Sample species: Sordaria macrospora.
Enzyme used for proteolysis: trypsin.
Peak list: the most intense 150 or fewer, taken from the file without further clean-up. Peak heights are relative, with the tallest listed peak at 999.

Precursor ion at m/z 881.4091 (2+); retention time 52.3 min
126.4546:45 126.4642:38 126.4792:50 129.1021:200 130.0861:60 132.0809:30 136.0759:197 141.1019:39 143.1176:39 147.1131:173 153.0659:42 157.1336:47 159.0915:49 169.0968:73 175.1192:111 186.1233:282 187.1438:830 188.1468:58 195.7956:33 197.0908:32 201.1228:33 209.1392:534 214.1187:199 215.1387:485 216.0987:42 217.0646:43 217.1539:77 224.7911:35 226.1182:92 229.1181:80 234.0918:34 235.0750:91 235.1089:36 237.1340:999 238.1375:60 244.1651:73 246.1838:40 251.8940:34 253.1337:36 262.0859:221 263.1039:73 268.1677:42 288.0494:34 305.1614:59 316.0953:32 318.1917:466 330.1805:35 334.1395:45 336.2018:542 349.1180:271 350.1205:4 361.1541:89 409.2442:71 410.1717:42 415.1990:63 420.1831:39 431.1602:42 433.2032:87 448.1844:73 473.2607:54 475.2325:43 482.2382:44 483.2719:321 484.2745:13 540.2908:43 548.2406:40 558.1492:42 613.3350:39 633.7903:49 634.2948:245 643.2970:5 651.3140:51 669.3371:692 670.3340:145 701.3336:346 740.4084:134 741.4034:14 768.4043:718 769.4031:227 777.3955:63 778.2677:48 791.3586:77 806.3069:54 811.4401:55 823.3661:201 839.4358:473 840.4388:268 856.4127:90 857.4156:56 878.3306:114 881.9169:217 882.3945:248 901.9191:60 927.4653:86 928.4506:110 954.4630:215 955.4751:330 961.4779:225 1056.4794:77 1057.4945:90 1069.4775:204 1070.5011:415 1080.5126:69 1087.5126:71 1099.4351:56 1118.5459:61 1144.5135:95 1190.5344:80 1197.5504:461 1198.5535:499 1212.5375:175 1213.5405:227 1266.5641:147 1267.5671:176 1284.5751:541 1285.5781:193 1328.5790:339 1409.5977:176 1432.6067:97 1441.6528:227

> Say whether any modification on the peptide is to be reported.
Yes, as follows: oxidation on M13.

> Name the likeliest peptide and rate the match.
1) HVVFGEVADDQSM[+15.9949]NVV 99%

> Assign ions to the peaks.
186.1233 internal-NV-CO, 201.1228 internal-EV-CO, 209.1392 a2, 214.1187 internal-NV, 216.0987 internal-QS, 217.0646 internal-SM[+15.9949]-H2O, 217.1539 y2, 229.1181 internal-EV, 234.0918 internal-M[+15.9949]N-CO, 235.0750 internal-SM[+15.9949], 237.1340 b2, 238.1375 b2+i, 262.0859 internal-M[+15.9949]N, 318.1917 b3-H2O, 334.1395 internal-FGE, 336.2018 b3, 349.1180 internal-SM[+15.9949]N, 350.1205 internal-SM[+15.9949]N+i, 361.1541 internal-M[+15.9949]NV, 433.2032 internal-VFGE, 448.1844 internal-SM[+15.9949]NV, 483.2719 b4, 484.2745 b4+i, 540.2908 b5, 548.2406 y5-NH3, 633.7903 b12-H2O²⁺, 651.3140 b6-H2O, 669.3371 b6, 740.4084 a7, 768.4043 b7, 769.4031 b7+i, 811.4401 a8, 839.4358 b8, 840.4388 b8+i, 954.4630 b9, 1069.4775 b10, 1197.5504 b11, 1198.5535 b11+i, 1266.5641 b12-H2O, 1267.5671 b12-NH3, 1284.5751 b12, 1285.5781 b12+i, 1409.5977 y13-NH3

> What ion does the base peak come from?
That's b2 at m/z 237.1340, in other words the first 2 residues (HV), charge 1+.